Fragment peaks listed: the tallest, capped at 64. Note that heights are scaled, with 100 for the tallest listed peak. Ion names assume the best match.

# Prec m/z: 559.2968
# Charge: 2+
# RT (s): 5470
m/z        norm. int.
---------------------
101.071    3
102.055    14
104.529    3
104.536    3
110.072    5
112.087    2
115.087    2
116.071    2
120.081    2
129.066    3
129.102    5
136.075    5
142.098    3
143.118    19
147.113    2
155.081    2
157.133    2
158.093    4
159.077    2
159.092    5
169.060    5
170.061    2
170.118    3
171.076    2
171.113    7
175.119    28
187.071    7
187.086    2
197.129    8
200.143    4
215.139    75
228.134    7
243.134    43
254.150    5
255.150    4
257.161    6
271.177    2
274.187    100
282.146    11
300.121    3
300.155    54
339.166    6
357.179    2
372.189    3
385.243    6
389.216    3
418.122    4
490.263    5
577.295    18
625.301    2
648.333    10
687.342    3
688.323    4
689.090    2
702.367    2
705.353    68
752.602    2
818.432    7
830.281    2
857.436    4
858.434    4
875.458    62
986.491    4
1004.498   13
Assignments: int(GA-CO) 101.071, E immonium 102.055, R-NH3 immonium 112.087, int(GA) 129.066, int(GL-CO) 143.118, y(1)-NH3 158.093, int(AS) 159.077, int(EG-H2O) 169.060, int(GL) 171.113, y(1) 175.119, int(EG) 187.071, a(2) 215.139, int(GLG) 228.134, b(2) 243.134, y(2)-NH3 257.161, y(2) 274.187, b(3)-H2O 282.146, b(3) 300.155, int(EGLG) 357.179, y(3)-NH3 372.189, y(3) 389.216, y(4) 490.263, y(5) 577.295, y(6) 648.333, y(7)-H2O 687.342, y(7)-NH3 688.323, y(7) 705.353, y(8) 818.432, y(9)-NH3 858.434, y(9) 875.458, y(10)-H2O 986.491, y(10) 1004.498
Best match: IEGLGASTDVR
Estimated confidence: 0.99
Next best: none found
PTMs: none | Molecular formula: C46H80N14O18 | Calculated monoisotopic mass: 1116.5775 Da | Error: +1.4 ppm | Share of listed intensity explained: 85% | Bond coverage: 10 of 10 | Residues the ladder does not order: none

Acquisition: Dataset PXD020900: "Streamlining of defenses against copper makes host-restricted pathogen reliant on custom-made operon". The sample was obtained from Bordetella bronchiseptica. Sample conditions: material: cells; medium: Stainer-Scholte medium. Enzymatic digestion was performed using trypsin. The peptides were measured on Q Exactive.